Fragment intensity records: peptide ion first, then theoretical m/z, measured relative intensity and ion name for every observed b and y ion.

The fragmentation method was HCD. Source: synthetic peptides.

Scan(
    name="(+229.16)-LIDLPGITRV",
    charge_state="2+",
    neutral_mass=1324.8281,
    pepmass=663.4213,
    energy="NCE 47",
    Mz=[274.1874,343.2543,375.2350,456.3383,488.3191,545.3406,571.3653,642.3933,684.4493,755.4774,781.5021,838.5236,870.5043,951.6076,983.5884],
    RelativeIntensity=[6,58,5,16,2,3,100,14,28,38,4,17,3,1,3],
    label=["y2","b1","y3","b2","y4","y5","b3","y6","b4","y7","b5","b6","y8","b7","y9"]
)

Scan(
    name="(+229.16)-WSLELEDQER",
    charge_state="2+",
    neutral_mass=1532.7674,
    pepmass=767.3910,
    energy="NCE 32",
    Mz=[175.1190,304.1616,416.2495,432.2201,503.2816,547.2471,616.3656,676.2897,745.4082,789.3737,858.4922,918.4163,987.5349,1031.5004,1102.5618,1118.5323,1230.6204,1359.6630],
    RelativeIntensity=[58,6,35,100,23,23,22,6,60,23,27,13,26,15,58,53,9,17],
    label=["y1","y2","b1","y3","b2","y4","b3","y5","b4","y6","b5","y7","b6","y8","b7","y9","b8","b9"]
)

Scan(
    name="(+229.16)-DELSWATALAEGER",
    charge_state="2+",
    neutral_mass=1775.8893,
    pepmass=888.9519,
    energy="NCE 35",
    Mz=[175.1190,304.1616,345.1971,361.1830,474.2397,490.2256,552.2776,561.2627,587.3238,674.3468,745.3839,846.4316,860.4351,917.4687,931.4723,1032.5199,1103.5570,1190.5801,1216.6411,1287.6782,1303.6641,1416.7208,1432.7067,1602.7849],
    RelativeIntensity=[76,4,79,79,100,10,3,15,56,67,16,21,28,31,28,18,44,34,12,6,19,7,18,8],
    label=["y1","y2","b1","y3","b2","y4","y10(2+)","y5","b3","y6","y7","y8","b5","y9","b6","b7","b8","y11","b9","b10","y12","b11","y13","b13"]
)

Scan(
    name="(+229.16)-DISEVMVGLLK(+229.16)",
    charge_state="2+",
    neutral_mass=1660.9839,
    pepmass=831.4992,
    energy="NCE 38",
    Mz=[345.1971,376.2757,458.2812,489.3598,545.3132,602.4438,659.4653,674.3558,758.5338,773.4243,889.5742,904.4647,988.6426,1003.5331,1060.5546,1117.6852,1173.6387,1204.7173,1286.7228,1317.8013],
    RelativeIntensity=[100,77,30,37,29,13,61,90,26,76,28,62,14,27,32,5,13,10,6,5],
    label=["b1","y1","b2","y2","b3","y3","y4","b4","y5","b5","y6","b6","y7","b7","b8","y8","b9","y9","b10","y10"]
)

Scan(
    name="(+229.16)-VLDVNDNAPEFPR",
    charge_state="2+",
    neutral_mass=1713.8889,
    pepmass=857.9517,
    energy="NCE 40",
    Mz=[175.1190,272.1717,329.2386,419.2401,442.3227,548.2827,557.3496,645.3355,656.4180,716.3726,770.4610,830.4155,885.4879,945.4424,999.5308,1059.4854,1070.5680,1158.5538,1273.5808,1296.6633,1386.6648],
    RelativeIntensity=[26,35,62,40,23,2,100,27,22,15,12,70,33,6,20,8,13,31,7,2,12],
    label=["y1","y2","b1","y3","b2","y4","b3","y5","b4","y6","b5","y7","b6","y8","b7","y9","b8","y10","y11","b10","y12"]
)

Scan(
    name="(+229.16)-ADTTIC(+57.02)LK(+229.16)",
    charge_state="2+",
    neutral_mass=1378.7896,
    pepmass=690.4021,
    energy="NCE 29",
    Mz=[301.2073,376.2757,416.2343,489.3598,517.2819,618.3297,649.3904,731.4137,762.4745,863.5222,891.4443,964.5699,1004.5284,1079.5968],
    RelativeIntensity=[21,49,100,20,8,14,56,26,25,27,14,81,31,33],
    label=["b1","y1","b2","y2","b3","b4","y3","b5","y4","y5","b6","y6","b7","y7"]
)

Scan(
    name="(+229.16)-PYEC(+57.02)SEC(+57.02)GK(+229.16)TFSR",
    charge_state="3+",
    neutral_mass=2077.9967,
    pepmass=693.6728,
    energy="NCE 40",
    Mz=[175.1190,262.1510,327.2230,409.2194,462.7769,490.2863,510.2671,542.7922,607.3135,619.3289,650.8295,730.8448,779.3596,785.3757,795.3661,866.3916,876.8978,909.4338,952.9498,995.4341,1084.5770,1155.4648,1300.6517,1460.6824,1589.7250,1752.7883],
    RelativeIntensity=[100,12,4,13,5,48,15,20,5,75,9,15,29,12,10,15,13,25,23,21,13,5,12,11,9,8],
    label=["y1","y2","b1","y3","y6(2+)","b2","y4","y7(2+)","y8(2+)","b3","y9(2+)","y10(2+)","b4","b9(2+)","y11(2+)","b5","y12(2+)","b11(2+)","b12(2+)","b6","y7","b7","y9","y10","y11","y12"]
)